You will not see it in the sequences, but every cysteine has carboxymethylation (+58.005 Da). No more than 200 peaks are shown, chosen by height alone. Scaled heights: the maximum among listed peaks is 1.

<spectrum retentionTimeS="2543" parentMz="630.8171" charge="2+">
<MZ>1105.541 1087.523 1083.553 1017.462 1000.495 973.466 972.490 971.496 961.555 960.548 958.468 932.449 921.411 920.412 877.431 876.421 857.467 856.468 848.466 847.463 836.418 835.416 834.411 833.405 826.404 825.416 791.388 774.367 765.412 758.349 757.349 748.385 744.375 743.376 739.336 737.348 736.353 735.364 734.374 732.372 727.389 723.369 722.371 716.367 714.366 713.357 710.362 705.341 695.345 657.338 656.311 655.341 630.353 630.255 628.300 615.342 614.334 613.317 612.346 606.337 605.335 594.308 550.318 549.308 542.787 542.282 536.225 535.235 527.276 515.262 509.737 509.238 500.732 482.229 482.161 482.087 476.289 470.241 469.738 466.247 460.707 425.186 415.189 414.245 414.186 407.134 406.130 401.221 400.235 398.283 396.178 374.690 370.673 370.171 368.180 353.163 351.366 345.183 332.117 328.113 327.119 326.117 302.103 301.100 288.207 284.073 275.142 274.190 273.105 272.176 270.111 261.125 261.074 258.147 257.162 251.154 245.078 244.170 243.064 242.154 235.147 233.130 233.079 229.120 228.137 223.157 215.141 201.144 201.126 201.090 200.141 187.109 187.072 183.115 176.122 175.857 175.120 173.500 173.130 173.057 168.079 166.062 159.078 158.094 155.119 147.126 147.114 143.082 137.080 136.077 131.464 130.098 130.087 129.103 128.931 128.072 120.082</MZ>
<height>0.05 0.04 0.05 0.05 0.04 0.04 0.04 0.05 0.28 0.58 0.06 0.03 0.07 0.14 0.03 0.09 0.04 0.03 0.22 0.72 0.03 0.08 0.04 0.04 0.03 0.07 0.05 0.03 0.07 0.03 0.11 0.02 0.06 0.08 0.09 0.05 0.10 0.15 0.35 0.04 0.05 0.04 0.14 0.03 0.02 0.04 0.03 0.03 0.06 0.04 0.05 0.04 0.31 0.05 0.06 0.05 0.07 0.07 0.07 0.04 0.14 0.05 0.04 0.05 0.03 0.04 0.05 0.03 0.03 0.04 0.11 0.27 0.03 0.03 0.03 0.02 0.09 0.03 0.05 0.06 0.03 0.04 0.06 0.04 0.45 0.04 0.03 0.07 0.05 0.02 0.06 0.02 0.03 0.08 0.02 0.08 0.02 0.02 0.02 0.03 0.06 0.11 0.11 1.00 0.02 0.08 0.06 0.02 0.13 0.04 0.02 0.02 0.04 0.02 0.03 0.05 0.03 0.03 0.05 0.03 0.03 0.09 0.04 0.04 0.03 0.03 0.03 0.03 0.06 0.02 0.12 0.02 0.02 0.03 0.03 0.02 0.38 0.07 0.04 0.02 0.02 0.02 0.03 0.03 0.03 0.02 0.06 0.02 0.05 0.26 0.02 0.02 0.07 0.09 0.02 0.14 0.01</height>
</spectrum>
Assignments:
y1 +R: 175.120
y2 +V: 274.190
y4 +TT: 476.289
y5 +E: 605.335
y6 +E: 734.374
y7 +L: 847.463
y8 +L: 960.548
b2 +M(ox)H(ox): 301.100
b3 +L: 414.186
b4 +L: 527.276
b5 +E: 656.311
y1-NH3: 158.094
y2-NH3: 257.162
y6-H2O: 716.367
b3-H2O: 396.178
a2: 273.105
internal TV-CO: 173.130
internal TV-H2O: 183.115
internal TV: 201.126
y1 isotope: 176.122
b2 isotope: 302.103
b3 isotope: 415.189
y5 isotope: 606.337
y7 isotope: 848.466
y8 isotope: 961.555
Ranked matches:
* M(ox)H(ox)LLEETTVR (90%)
Modifications: oxidation on M1 and oxidation on H2
Elemental formula: C52H89N15O19S
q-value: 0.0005
Precursor neutral mass: 1259.620 Da
Residues whose order the peaks leave open: M1-H2

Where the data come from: The origin of the sample is Sus scrofa. The study compares the proteomes of decellularized extracellular matrix (dECM) biomaterials from two porcine tissue sources. Native vocal fold tissue, vocal fold dECM, and a commercial small intestinal submucosa dECM were each analysed in six runs. The sample: material: small intestinal submucosa; treatment: decellularized (commercial). The protease here was trypsin. Instrument | Orbitrap Fusion.